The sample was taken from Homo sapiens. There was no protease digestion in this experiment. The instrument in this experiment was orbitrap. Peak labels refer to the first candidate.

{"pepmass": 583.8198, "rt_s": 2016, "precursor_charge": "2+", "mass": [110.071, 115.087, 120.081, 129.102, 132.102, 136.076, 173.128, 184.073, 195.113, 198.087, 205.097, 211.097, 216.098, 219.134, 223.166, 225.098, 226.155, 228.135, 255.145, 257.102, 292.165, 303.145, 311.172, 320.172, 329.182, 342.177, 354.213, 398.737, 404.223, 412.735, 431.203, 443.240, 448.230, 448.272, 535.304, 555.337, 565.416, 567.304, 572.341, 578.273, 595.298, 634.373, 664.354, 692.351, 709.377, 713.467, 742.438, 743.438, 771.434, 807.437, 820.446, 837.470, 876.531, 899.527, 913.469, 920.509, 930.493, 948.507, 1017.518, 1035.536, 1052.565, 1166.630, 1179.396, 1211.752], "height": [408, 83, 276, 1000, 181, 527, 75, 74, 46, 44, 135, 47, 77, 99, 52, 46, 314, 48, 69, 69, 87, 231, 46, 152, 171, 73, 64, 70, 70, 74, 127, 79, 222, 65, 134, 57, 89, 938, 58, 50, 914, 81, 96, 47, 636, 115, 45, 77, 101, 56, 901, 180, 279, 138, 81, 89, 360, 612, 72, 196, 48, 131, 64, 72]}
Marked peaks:
- y1 +L, 132.102
- y2 +S, 219.134
- y5 +PKQ, 572.341
- b2 +YR, 320.172
- b3 +Q, 448.230
- b4 +F, 595.298
- b5 +P, 692.351
- b6 +K, 820.446
- b7 +Q, 948.507
- b8 +S, 1035.536
- y3-H2O, 329.182
- b2-NH3, 303.145
- b3-NH3, 431.203
- b4-NH3, 578.273
- b7-H2O, 930.493
- b8-H2O, 1017.518
- a4, 567.304
- a5, 664.354
- a7, 920.509
- precursor, 1166.630
- QS-H2O internal, 198.087
- QS internal, 216.098
- PK internal, 226.155
- PKQ internal, 354.213
- imm(F), 120.081
- imm(Y), 136.076
Suggested sequence: YRQFPKQSL
Probability correct: 99%
PTMs: none
Calculated monoisotopic mass: 1165.6244 Da
Mass error: +0.6 ppm
Share of listed intensity explained: 58%
Backbone bonds with an ion: 7 of 8
Protein match: T cell receptor beta variable 20-1 (TRBV20-1, A0A075B6N2)
Neutral mass: 1165.625 Da